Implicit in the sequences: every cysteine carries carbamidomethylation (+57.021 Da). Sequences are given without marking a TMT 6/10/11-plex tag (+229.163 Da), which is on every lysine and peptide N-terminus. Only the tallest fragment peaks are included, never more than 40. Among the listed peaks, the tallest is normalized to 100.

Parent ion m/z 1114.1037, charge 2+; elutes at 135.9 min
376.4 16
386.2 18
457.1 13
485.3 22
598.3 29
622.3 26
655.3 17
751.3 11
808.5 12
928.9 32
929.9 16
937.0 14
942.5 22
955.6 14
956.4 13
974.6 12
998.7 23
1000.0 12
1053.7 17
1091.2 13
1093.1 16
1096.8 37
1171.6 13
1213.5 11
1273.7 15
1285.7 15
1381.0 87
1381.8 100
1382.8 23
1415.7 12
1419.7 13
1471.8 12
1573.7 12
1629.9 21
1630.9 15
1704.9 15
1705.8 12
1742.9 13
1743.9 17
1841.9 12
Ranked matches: {"GVVIGTGENSEFGEVFK": 0.99}
Modified residues: only the fixed ones
Elemental formula: C95[13C]8H161N21[15N]2O31
Error: -0.4 ppm
Intensity explained: 43%
From protein: Calcium-transporting ATPase type 2C member 1 (ATP2C1, P98194)
Protein positions: 230-246
Species: Homo sapiens
Precursor neutral mass: 2226.193 Da
Stretches of unproven order: G1-V2, G7-E8, S10-E11
Peak labels:
- 376.4: y1
- 386.2: b2
- 457.1: a3
- 485.3: b3
- 598.3: b4
- 622.3: y3
- 655.3: b5
- 751.3: y4
- 808.5: y5
- 942.5: b8
- 955.6: y6
- 1171.6: y8
- 1285.7: y9
- 1419.7: b12
- 1471.8: y11
- 1629.9: y13
- 1630.9: y13 iso1
- 1704.9: b15
- 1705.8: b15 iso1
- 1742.9: y14
- 1743.9: y14 iso1
- 1841.9: y15

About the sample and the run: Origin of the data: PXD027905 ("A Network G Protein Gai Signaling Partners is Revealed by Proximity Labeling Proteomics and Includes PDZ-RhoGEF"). Derived from Homo sapiens. Peptides were produced with trypsin as the protease. Spectra were acquired by CID fragmentation; the instrument was Orbitrap Fusion. Fragment m/z values are accurate only to about 0.5.